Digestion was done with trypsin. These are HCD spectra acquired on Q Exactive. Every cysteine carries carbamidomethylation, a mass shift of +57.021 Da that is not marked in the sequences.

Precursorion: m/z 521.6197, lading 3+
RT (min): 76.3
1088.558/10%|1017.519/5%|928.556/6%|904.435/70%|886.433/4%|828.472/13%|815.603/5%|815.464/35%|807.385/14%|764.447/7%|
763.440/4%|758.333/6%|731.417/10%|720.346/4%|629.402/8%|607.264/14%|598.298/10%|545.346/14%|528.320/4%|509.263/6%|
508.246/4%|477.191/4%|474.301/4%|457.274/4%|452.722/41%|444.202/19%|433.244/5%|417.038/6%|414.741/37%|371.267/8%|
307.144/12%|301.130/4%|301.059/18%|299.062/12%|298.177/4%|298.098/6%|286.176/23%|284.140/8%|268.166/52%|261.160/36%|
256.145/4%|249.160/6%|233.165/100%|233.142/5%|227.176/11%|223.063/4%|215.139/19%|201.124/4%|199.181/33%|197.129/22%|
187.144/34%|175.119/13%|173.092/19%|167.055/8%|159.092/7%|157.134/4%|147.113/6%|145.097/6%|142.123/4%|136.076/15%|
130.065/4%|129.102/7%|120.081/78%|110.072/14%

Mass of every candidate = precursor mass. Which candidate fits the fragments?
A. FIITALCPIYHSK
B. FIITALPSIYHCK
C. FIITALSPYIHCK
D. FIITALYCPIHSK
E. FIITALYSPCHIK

B (FIITALPSIYHCK). Tally of matched b and y ions: 7 for A, 12 for B, 10 for C, 7 for D and 7 for E.

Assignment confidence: high, 99%
Labelled peaks: y1 at 147.11; y2 at 307.14; y3 at 444.20; y4 at 607.26; y5 at 720.35; y6 at 807.39; y7 at 904.44; y7 2+ at 452.72; y8 at 1017.52; y8 2+ at 509.26; y9 at 1088.56; b2 at 261.16; y1-H2O at 129.10; y7-H2O at 886.43; b5-H2O at 528.32; a2 at 233.17; internal TA-CO at 145.10; internal TA at 173.09; internal IT-CO at 187.14; internal IT-H2O at 197.13; internal II-CO at 199.18; internal SI at 201.12; internal IT at 215.14; internal II at 227.18; internal ITA-H2O at 268.17; internal ITA at 286.18; internal HC at 298.10; internal LPS at 298.18; internal YH at 301.13; internal PSIYH at 598.30; internal PSIYHC at 758.33; H immonium at 110.07; F immonium at 120.08; Y immonium at 136.08